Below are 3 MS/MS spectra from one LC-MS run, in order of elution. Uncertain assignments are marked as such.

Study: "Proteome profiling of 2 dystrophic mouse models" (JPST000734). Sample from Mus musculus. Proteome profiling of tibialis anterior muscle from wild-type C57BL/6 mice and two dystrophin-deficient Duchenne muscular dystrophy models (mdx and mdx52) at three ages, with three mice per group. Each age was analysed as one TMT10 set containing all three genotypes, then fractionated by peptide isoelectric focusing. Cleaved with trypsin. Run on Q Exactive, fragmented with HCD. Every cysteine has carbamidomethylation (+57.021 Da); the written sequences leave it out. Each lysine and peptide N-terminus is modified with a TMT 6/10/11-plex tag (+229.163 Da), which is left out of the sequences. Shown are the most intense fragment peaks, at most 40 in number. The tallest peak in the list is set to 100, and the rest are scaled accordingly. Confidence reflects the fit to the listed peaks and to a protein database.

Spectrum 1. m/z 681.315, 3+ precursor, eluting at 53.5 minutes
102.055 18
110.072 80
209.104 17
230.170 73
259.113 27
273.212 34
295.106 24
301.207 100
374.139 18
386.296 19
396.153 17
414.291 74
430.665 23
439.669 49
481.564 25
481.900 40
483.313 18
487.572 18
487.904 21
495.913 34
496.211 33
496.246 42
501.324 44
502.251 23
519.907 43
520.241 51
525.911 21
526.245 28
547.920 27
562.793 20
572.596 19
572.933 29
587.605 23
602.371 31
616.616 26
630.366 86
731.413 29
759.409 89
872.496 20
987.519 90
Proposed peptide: none found
Neutral mass: 2040.923 Da

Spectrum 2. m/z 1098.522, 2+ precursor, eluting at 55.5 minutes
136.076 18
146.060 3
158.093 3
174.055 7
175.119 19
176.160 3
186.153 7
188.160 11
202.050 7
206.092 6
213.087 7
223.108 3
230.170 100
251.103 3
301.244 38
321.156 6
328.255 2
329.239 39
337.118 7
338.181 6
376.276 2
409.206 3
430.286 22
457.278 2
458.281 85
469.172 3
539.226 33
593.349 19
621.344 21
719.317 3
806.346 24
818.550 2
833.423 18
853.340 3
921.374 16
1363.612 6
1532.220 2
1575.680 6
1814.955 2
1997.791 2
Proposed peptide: VEYPDLTIDDSYW(+31.99)YR, fairly high, 90%
Chemical formula: C98[13C]4H143N20[15N]O33; Source protein: Laminin subunit alpha-2 (Lama2, Q60675); Neutral mass: 2195.029 Da
Fragment assignments: 230.170 is whole tag; 458.281 is b2; 329.239 is b1; 301.244 is a1; 539.226 is y3-NH3; 806.346 is y5; 430.286 is a2; 621.344 is b3; 175.119 is y1; 593.349 is a3; 833.423 is b5; 136.076 is Imm-Y; 921.374 is y6; 213.087 is PD internal; 338.181 is y2; 1363.612 is y10; 321.156 is y2-NH3; 223.108 is SY-CO internal; 158.093 is y1-NH3; 469.172 is SYW(+31.99) internal; 251.103 is SY internal; 719.317 is y4

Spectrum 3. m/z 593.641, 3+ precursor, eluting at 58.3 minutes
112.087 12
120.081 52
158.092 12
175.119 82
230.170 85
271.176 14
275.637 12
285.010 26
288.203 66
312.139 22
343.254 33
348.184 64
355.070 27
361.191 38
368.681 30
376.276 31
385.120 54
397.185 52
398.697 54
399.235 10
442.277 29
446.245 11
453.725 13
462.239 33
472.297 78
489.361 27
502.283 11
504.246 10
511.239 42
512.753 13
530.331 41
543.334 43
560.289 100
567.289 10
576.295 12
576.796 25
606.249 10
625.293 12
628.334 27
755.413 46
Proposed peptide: LEAPDIDLDLELR and a calcium ion in place of two protons (+37.947 Da), position not fixed by the fragments, fairly high, 90%
Neutral mass: 1777.901 Da
Fragment assignments: 230.170 is whole tag; 175.119 is y1; 472.297 is b2; 288.203 is y2; 398.697 is y6++; 755.413 is b5; 543.334 is b3; 530.331 is y4; 343.254 is b1; 271.176 is y2-NH3; 512.753 is y8++; 112.087 is Imm-R-NH3; 158.092 is y1-NH3; 399.235 is y3-H2O